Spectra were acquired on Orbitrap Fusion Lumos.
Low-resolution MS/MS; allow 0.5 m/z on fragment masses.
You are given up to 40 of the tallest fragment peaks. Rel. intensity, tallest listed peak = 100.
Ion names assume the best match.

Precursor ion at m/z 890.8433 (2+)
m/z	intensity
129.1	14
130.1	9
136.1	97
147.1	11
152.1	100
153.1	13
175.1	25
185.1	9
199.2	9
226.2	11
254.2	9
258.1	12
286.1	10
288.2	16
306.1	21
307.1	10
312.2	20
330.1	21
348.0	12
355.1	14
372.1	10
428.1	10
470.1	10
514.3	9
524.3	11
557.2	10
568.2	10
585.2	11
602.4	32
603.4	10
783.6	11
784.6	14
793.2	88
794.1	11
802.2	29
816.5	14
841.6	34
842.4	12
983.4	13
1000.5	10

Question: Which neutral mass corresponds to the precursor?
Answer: Neutral mass = 2 × (m/z − 1.00728) = 1779.672 Da.

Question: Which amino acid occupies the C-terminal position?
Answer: R (arginine).

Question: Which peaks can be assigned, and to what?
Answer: {"y1": 175.1, "y6": 602.4, "y8": 816.5, "b2": 286.1, "b4": 568.2, "y10-H3PO4": 1000.5, "b3-H3PO4": 355.1, "b4-H3PO4": 470.1, "b5-H3PO4": 585.2, "a1": 129.1, "a2": 258.1, "parent-H3PO4++": 841.6, "y6 isotope": 603.4}

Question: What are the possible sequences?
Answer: RES(ph)DDS(ph)DVDLGSAVR
Certainty: near certain
Lower-ranked matches: nothing close

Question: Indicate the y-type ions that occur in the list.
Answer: y1, y6 and y8.

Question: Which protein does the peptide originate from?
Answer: Transcription termination factor 1 (Ttf1, Q62187), residues 455 to 469.